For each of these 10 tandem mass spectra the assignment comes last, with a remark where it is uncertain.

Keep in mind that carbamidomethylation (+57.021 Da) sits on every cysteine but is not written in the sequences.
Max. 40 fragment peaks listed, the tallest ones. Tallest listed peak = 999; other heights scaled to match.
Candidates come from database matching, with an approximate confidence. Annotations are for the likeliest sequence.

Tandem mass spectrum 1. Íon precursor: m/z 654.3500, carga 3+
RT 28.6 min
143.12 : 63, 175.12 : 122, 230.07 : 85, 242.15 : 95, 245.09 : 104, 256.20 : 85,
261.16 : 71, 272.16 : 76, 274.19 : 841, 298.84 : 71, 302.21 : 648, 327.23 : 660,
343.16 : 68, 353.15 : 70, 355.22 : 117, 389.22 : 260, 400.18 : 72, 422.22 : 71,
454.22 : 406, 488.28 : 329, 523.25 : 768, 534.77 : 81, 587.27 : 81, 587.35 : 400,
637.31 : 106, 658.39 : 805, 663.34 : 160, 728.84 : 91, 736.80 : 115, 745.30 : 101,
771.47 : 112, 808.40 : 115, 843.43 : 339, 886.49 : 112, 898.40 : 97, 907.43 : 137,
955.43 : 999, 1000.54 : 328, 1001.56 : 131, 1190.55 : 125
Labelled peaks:
y1	175.12
y2	274.19
NDL internal	343.16
y3	389.22
y4	488.28
b11-NH3++	587.27
y5	587.35
y6	658.39
y7	771.47
y8	886.49
y9	1000.54
b11	1190.55
Best hit: [Acetyl]-TGISDVFAKNDLAVVDVR
Certainty: 0.98
Mass error: +0.8 ppm
Cleavages seen: 9 of 17
Species: Homo sapiens
Order not fixed by the main ion series: T1-K9

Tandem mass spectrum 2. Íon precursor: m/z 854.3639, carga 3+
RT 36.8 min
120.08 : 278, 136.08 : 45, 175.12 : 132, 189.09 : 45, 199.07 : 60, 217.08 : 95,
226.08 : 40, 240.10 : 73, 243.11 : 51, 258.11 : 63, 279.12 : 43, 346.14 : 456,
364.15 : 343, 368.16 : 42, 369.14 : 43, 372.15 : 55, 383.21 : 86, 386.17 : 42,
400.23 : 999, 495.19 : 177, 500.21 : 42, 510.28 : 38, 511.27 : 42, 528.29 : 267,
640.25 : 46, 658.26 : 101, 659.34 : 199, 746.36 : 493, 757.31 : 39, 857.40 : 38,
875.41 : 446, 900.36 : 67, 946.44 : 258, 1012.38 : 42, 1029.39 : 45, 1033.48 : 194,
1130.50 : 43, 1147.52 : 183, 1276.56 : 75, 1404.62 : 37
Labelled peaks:
Imm-F	120.08
Imm-Y	136.08
y1	175.12
a2	189.09
b2-H2O	199.07
b2	217.08
QE-H2O internal	240.10
NQ internal	243.11
QE internal	258.11
FM internal	279.12
b3-H2O	346.14
b3	364.15
QEQ-H2O internal	368.16
NQE internal	372.15
y3-NH3	383.21
QEQ internal	386.17
y3	400.23
b4	495.19
NQEQ internal	500.21
y4-H2O	510.28
y4-NH3	511.27
y4	528.29
b5-H2O	640.25
b5	658.26
y6	746.36
y7-H2O	857.40
y7	875.41
b7	900.36
y8	946.44
b8-NH3	1012.38
b8	1029.39
y9	1033.48
y10-NH3	1130.50
y10	1147.52
y11	1276.56
y12	1404.62
Best hit: DTFMYNQEQQENSAESMQPQR
Certainty: 0.99
Mass error: +4.1 ppm
Cleavages seen: 16 of 20
Species: Homo sapiens
Order not fixed by the main ion series: D1-T2, N6-Q7, S16-M17, P19-Q20

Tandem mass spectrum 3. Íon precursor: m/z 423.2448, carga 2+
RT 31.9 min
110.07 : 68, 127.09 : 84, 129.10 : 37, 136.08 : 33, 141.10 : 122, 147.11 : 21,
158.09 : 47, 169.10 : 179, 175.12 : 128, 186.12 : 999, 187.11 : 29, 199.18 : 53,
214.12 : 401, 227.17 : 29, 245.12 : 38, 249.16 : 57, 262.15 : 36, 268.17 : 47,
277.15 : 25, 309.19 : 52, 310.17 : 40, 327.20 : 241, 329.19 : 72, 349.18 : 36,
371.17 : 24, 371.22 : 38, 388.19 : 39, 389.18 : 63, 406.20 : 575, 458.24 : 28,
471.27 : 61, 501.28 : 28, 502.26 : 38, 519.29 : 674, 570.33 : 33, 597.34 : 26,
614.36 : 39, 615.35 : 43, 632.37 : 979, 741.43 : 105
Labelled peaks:
y1-NH3	158.09
y1	175.12
a2	186.12
LL-CO internal	199.18
b2	214.12
LL internal	227.17
y2-NH3	245.12
y2	262.15
b3-H2O	309.19
b3-NH3	310.17
b3	327.20
y3	349.18
y4-H2O	388.19
y4-NH3	389.18
y4	406.20
y5-H2O	501.28
y5-NH3	502.26
y5	519.29
y6-H2O	614.36
y6-NH3	615.35
y6	632.37
Best hit: NVLLGSSR
Certainty: 0.99
Mass error: -1.9 ppm
Cleavages seen: 6 of 7
Species: Homo sapiens
Order not fixed by the main ion series: N1-V2

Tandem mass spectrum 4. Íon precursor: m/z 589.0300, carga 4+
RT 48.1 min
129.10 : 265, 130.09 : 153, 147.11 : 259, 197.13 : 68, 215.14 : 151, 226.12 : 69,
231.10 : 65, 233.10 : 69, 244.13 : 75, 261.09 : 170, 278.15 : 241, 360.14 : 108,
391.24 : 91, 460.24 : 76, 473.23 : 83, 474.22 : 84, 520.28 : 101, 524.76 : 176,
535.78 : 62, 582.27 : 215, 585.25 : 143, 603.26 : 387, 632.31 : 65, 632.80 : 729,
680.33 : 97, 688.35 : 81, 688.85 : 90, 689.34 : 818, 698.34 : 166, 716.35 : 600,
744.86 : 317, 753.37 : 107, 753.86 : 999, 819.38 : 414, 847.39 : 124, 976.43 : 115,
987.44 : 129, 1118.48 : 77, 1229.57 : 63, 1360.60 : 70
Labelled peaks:
y1-H2O	129.10
y1-NH3	130.09
y1	147.11
LT-H2O internal	197.13
LT internal	215.14
b2-H2O	226.12
TE internal	231.10
ME-CO internal	233.10
b2	244.13
ME internal	261.09
y2	278.15
TEE internal	360.14
y3	391.24
y7++	460.24
TEEL internal	473.23
b4	474.22
y4	520.28
y8++	524.76
y9++	582.27
b5-H2O	585.25
b5	603.26
y10++	632.80
y11-H2O++	680.33
a6	688.35
y11++	689.34
b6-H2O	698.34
b6	716.35
y12-H2O++	744.86
y12++	753.86
y13++	819.38
b7	847.39
b8	976.43
Best hit: DKTEELMELTDEQRN[Deamidated]ELMK
Certainty: 0.70
Next best: DKTEELMELTDEQ[Deamidated]RNELMK - 0.25
Species: Homo sapiens

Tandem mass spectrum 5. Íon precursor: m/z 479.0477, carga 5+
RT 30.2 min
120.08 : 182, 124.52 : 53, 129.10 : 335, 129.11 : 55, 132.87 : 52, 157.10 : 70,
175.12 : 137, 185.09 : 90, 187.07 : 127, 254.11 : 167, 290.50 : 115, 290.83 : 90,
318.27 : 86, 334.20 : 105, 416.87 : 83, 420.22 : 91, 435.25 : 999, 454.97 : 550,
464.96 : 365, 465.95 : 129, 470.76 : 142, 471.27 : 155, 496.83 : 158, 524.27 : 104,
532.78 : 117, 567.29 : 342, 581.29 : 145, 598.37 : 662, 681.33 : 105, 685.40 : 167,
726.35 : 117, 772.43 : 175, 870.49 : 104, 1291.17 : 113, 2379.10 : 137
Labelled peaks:
Imm-F	120.08
PS-CO internal	157.10
y1	175.12
PS internal	185.09
GE internal	187.07
y8+++	290.50
y6-H2O++	334.20
b4	420.22
y8++	435.25
y9++	470.76
b10-NH3++	524.27
b10++	532.78
b5	567.29
b11-NH3++	581.29
y5	598.37
y6	685.40
b14++	726.35
y7	772.43
Best hit: KFSGFSAKPNNSGEAPSSPTPKR
Certainty: 0.90
Mass error: +1.8 ppm
Cleavages seen: 9 of 22
Species: Homo sapiens
Order not fixed by the main ion series: K1-G4, S6-N10, N11-E14, P19-K22

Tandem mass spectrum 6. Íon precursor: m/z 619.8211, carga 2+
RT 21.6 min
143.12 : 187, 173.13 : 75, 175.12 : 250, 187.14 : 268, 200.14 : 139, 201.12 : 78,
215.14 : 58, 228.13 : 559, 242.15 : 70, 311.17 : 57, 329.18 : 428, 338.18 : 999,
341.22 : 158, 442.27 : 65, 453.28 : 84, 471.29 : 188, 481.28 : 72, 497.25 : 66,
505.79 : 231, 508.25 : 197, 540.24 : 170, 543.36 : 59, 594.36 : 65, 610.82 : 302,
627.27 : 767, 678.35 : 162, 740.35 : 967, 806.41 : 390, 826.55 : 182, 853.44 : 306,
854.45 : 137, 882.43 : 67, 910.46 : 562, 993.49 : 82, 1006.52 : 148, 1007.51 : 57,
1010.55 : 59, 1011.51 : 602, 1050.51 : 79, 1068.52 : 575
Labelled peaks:
a1	143.12
LS-CO internal	173.13
y1	175.12
a2	200.14
LS internal	201.12
b2	228.13
b3-H2O	311.17
b3	329.18
y2	338.18
b5-H2O	481.28
y9-H2O++	497.25
y4	540.24
b6-H2O	594.36
precursor-H2O++	610.82
y5	627.27
y6	740.35
y7	853.44
y8	910.46
y9-H2O	993.49
y9	1011.51
y10-H2O	1050.51
y10	1068.52
Best hit: [Acetyl]-KGTGLLSSDYR
Certainty: 0.98
Mass error: -2.1 ppm
Cleavages seen: 9 of 10
Species: Homo sapiens
Order not fixed by the main ion series: S8-D9

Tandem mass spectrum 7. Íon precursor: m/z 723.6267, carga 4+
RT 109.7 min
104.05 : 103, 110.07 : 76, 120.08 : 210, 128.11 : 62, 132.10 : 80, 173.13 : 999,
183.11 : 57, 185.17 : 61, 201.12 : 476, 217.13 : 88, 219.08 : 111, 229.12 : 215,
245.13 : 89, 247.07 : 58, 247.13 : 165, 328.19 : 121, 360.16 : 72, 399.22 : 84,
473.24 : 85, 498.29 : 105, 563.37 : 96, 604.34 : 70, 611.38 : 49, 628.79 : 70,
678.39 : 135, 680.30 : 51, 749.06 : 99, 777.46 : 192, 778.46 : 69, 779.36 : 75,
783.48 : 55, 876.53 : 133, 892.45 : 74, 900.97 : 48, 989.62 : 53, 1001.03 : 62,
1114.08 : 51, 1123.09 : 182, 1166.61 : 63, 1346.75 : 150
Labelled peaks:
Imm-M	104.05
Imm-H	110.07
Imm-F	120.08
a2	173.13
b2-H2O	183.11
b2	201.12
y3-NH3++	217.13
MS internal	219.08
LD internal	229.12
PF internal	245.13
DM internal	247.07
VDI internal	328.19
LDM internal	360.16
y4	563.37
y5	678.39
y19+++	749.06
y6	777.46
y7	876.53
y15-NH3++	892.45
y15++	900.97
y8	989.62
y17++	1001.03
y19-H2O++	1114.08
y19++	1123.09
y20++	1166.61
y11	1346.75
Best hit: SILDMSPFTVTDHTPMEIVVDIFRK
Certainty: 0.90
Mass error: +5.8 ppm
Cleavages seen: 11 of 24
Species: Homo sapiens
Order not fixed by the main ion series: S1-I2, L3-M5, P7-F8, T9-V10, T11-T14, P15-E17, I22-K25

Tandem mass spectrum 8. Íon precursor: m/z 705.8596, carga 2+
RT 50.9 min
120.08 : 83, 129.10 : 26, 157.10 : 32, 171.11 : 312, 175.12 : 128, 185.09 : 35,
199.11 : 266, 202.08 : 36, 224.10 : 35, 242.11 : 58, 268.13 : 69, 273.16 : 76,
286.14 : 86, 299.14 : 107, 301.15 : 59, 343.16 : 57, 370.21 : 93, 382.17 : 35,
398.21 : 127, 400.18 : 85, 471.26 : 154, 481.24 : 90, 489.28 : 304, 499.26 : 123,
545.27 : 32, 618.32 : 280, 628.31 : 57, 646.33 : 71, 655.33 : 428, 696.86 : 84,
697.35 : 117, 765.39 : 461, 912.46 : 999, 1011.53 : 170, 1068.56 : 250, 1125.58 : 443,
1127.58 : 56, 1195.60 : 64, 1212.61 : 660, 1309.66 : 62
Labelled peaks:
Imm-F	120.08
GV-CO internal	129.10
GV internal	157.10
a2	171.11
y1	175.12
PS internal	185.09
b2	199.11
SGG internal	202.08
PSG-H2O internal	224.10
PSG internal	242.11
b3-H2O	268.13
b3	286.14
PSGG internal	299.14
SGGV internal	301.15
b4	343.16
b5-H2O	382.17
PSGGV internal	398.21
b5	400.18
a6	471.26
b6-H2O	481.24
y5	489.28
b6	499.26
PSGGVF internal	545.27
y6	618.32
b7-H2O	628.31
b7	646.33
y13++	655.33
precursor-H2O++	696.86
precursor-NH3++	697.35
y7	765.39
y8	912.46
y9	1011.53
y10	1068.56
y11	1125.58
y12	1212.61
y13	1309.66
Best hit: TPSGGVFFEGSVAR
Certainty: 0.99
Mass error: +7.6 ppm
Cleavages seen: 10 of 13
Species: Homo sapiens
Order not fixed by the main ion series: G10-A13

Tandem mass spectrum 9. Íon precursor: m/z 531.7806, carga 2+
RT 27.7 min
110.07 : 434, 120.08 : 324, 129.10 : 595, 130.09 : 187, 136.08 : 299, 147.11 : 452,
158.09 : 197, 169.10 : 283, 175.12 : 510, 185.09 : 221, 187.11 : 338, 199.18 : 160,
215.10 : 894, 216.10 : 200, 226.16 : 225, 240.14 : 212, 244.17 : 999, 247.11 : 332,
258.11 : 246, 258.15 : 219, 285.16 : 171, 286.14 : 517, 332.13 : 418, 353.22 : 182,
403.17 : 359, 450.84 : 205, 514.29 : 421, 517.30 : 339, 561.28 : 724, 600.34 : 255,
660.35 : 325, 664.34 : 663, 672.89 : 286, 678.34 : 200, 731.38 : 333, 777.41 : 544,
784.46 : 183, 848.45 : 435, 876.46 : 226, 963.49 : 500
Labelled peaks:
y1-H2O	129.10
y1-NH3	130.09
y1	147.11
a2	187.11
b2	215.10
y2-H2O	226.16
y2	244.17
a3	258.15
b3	286.14
y5	517.30
y6-CH4SO	600.34
y6	664.34
y8-CH4SO	784.46
y8	848.45
y9	963.49
Best hit: VDALM[Oxidation]SSVPK
Certainty: 0.99
Mass error: +3.7 ppm
Cleavages seen: 7 of 9
Species: Homo sapiens
Order not fixed by the main ion series: S6-V8

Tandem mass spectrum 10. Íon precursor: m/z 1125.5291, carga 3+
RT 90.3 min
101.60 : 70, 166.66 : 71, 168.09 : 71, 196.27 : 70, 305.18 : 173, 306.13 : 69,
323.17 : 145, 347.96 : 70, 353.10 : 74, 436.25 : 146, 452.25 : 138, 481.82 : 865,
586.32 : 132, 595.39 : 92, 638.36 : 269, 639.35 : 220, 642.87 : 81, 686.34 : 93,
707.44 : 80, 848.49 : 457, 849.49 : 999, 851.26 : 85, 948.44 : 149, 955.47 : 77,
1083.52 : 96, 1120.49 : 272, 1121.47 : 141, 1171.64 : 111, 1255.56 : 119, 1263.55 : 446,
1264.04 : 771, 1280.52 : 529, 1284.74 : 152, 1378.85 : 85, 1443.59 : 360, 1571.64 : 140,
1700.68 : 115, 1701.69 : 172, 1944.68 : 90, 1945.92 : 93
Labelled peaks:
y3	305.18
PPQ internal	323.17
LPPQ internal	436.25
y4	452.25
b11++	586.32
b6	639.35
b12++	642.87
y6	686.34
b8	849.49
y8	948.44
y10	1120.49
b11	1171.64
y21++	1263.55
y21++ iso1	1264.04
y11	1280.52
b12	1284.74
y12	1443.59
y13	1571.64
y14	1700.68
y14 iso1	1701.69
Best hit: KPQN[Deamidated]GIPLPPQIFNEEQYCGDFDSFFSAK
Certainty: 0.55
Next best: KPQNGIPLPPQ[Deamidated]IFNEEQYCGDFDSFFSAK - 0.25; KPQ[Deamidated]NGIPLPPQIFNEEQYCGDFDSFFSAK - 0.10
Species: Homo sapiens

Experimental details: The sample was obtained from Homo sapiens. Proteins were proteolysed with trypsin. Fragmentation type: HCD.